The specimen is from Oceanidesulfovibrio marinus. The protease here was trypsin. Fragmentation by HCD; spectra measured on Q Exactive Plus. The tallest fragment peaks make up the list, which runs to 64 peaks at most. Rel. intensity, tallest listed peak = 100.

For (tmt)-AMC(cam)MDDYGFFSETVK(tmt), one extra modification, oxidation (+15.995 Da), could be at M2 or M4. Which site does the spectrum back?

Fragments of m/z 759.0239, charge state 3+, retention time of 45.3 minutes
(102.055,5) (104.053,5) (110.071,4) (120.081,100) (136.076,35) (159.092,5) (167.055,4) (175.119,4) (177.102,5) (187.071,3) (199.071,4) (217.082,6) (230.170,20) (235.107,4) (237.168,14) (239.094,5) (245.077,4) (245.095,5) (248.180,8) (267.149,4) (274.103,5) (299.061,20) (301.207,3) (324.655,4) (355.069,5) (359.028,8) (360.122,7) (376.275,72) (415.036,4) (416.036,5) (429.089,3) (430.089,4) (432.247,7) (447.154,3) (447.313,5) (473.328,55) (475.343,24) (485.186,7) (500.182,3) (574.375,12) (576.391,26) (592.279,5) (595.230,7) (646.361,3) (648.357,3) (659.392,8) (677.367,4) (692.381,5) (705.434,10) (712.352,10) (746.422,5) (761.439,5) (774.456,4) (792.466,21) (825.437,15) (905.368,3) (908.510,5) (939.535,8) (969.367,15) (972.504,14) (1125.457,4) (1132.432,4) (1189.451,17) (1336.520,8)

Modification site M4, peptide (tmt)-AMC(cam)M(ox)DDYGFFSETVK(tmt). b2 at 432.247 and b3 at 592.279 can be explained by M4 but not by M2.

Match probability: 99%
Fragment matches:
imm F	120.08
y1	376.28
imm Y	136.08
y3	576.39
y2	475.34
y5	792.47
tag ion	230.17
b8	1189.45
b6	969.37
y4	705.43
y6	939.54
b9	1336.52
b2	432.25
internal-SE	217.08
imm E	102.06
b3	592.28
imm M	104.05
y5-H2O	774.46
internal-FS	235.11
b7	1132.43
internal-SE-H2O	199.07
b8-CH4SO	1125.46
b6-CH4SO	905.37
b1	301.21